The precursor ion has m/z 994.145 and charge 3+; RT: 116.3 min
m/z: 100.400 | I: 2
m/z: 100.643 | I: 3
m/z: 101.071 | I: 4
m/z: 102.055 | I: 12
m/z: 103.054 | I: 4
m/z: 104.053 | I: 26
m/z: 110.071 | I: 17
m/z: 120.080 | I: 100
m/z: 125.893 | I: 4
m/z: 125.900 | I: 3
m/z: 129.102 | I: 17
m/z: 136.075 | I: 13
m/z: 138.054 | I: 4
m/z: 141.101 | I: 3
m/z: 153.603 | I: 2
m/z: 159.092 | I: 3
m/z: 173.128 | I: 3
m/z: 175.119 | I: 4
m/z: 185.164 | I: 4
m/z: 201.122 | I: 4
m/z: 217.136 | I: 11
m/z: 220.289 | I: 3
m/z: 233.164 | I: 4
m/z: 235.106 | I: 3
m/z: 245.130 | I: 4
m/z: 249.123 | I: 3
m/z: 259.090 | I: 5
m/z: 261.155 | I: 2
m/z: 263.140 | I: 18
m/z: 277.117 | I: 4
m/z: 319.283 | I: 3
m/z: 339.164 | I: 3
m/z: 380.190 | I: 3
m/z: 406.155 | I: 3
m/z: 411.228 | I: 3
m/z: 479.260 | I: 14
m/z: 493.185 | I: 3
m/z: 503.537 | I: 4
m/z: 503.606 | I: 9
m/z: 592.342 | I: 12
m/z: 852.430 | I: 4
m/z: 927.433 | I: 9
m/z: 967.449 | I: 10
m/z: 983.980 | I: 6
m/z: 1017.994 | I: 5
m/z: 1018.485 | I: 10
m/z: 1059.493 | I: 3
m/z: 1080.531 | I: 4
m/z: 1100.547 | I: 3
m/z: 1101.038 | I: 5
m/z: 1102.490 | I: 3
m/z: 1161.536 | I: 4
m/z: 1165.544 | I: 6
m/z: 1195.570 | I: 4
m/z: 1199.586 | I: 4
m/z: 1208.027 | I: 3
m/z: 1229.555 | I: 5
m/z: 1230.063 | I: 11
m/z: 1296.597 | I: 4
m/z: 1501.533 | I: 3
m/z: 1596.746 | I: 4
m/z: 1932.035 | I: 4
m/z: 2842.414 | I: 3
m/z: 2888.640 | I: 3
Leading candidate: VIEHIMEDLDTNADKQLSFEEFIML, high, 90%
Modified residues: none
Calculated monoisotopic mass: 2979.4246 Da
Explained intensity: 65%
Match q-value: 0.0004
Protein: Protein S100-A9 (S100A9, P06702)
Protein positions: 58-82
Order not fixed by the main ion series: V1-H4, M6-E7, N12-D14, K15-F19, F22-I23, M24-L25
Fragment matches:
- 101.071: Imm-Q
- 102.055: Imm-E
- 104.053: Imm-M
- 110.071: Imm-H
- 120.080: Imm-F
- 173.128: internal-LS-CO
- 185.164: a2+
- 201.122: internal-LS
- 235.106: internal-SF
- 245.130: y2-H2O+
- 249.123: internal-FE-CO
- 259.090: internal-EE
- 263.140: y2+
- 277.117: internal-FE
- 380.190: internal-IEH
- 406.155: internal-FEE
- 479.260: b4+
- 592.342: b5+
- 852.430: b7+
- 967.449: b8+
- 1017.994: b18-H2O++
- 1018.485: b18-NH3++
- 1080.531: b9+
- 1100.547: b19++
- 1195.570: b10+
- 1229.555: b21++
- 1230.063: b21++ isotope
- 1296.597: b11+
- 1596.746: b14+

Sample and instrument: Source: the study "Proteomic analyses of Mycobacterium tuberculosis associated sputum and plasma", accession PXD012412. Organisms in this study: Mycobacterium tuberculosis and Homo sapiens. Sample details: extract: FASP tryptic digest. The protein sample was treated with trypsin for digestion. Recorded with HCD fragmentation (instrument: Q Exactive).